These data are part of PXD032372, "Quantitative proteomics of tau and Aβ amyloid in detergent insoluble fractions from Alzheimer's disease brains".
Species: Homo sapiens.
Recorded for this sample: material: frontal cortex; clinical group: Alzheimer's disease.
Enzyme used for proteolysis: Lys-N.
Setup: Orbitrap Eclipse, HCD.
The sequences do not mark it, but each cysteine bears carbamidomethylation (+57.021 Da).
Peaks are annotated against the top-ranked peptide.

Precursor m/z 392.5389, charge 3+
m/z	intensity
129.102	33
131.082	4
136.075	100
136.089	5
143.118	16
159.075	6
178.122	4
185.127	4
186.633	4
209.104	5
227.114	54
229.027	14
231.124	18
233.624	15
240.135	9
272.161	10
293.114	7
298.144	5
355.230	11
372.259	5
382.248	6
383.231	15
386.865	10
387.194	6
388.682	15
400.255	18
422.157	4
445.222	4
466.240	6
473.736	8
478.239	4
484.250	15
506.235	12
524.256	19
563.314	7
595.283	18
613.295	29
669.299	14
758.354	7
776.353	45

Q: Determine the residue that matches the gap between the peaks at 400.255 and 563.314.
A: Taking the difference yields 163.059, in agreement with tyrosine (Y), residue mass 163.063.

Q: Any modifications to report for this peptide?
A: No, none to report.

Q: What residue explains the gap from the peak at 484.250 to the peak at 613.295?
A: Observed difference: 129.045. Matching residue: glutamate (E). Residue mass: 129.043.

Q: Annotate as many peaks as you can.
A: 227.114 -> y2; 484.250 -> y4; 613.295 -> y5; 776.353 -> y6; 388.682 -> y6(2+); 445.222 -> y7(2+); 473.736 -> y8(2+); 524.256 -> y9(2+); 400.255 -> b4; 563.314 -> b5; 209.104 -> y2-H2O; 466.240 -> y4-H2O; 233.624 -> y4-H2O(2+); 595.283 -> y5-H2O; 298.144 -> y5-H2O(2+); 758.354 -> y6-H2O; 382.248 -> b4-H2O; 383.231 -> b4-NH3; 372.259 -> a4; 386.865 -> prec-NH3(3+); 131.082 -> int TG-CO; 159.075 -> int TG; 272.161 -> int TGI; 293.114 -> int YE; 422.157 -> int YEE; 136.075 -> imm(Y)

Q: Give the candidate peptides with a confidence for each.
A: {"KTGIYEEKHA": "high, 99%"}

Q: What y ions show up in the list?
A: y2, y4, y5, y6, y7, y8 and y9.

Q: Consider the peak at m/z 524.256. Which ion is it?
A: The ion observed at m/z 524.256 is y9(2+). It represents the last 9 residues (TGIYEEKHA), charge 2+.